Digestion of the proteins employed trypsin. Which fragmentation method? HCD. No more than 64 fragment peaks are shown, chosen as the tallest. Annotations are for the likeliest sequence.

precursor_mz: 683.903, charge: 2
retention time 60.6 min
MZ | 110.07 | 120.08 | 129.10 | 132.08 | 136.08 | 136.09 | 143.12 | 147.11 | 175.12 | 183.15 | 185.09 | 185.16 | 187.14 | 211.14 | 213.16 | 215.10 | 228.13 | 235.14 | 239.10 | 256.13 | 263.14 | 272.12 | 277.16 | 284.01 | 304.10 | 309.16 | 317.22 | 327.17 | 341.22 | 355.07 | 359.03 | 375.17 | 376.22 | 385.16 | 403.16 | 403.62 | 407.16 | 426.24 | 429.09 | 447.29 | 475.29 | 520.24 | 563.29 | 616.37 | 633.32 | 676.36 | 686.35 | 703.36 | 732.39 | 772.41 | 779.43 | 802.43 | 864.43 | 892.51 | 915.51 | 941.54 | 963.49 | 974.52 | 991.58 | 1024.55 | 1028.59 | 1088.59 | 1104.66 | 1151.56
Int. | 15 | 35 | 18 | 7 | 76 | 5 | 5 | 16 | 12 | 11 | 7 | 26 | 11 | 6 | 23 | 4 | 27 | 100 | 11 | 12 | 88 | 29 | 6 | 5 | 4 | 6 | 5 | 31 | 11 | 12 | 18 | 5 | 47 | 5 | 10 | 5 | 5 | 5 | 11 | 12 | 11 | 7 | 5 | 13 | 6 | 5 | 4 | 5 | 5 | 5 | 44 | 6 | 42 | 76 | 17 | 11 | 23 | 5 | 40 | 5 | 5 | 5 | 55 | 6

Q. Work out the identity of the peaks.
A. 129.10 -> y1-H2O, 136.08 -> Y immonium, 147.11 -> y1, 185.16 -> int VL-CO, 213.16 -> int VL, 228.13 -> int NL, 235.14 -> a2, 263.14 -> b2, 277.16 -> int IY, 341.22 -> int NLL, 376.22 -> b3, 407.16 -> int YEN, 447.29 -> a4, 475.29 -> b4, 520.24 -> int IYEN, 616.37 -> y5, 779.43 -> y6, 892.51 -> y7, 991.58 -> y8, 1104.66 -> y9

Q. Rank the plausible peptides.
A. YVLVIYENLLK - 99%

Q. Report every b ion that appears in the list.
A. b2, b3 and b4.

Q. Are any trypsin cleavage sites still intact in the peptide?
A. No site was missed.

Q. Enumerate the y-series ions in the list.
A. y1, y5, y6, y7, y8 and y9.

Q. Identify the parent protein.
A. Bifunctional heparan sulfate N-deacetylase/N-sulfotransferase 2 (NDST2, P52849), residues 135 to 145.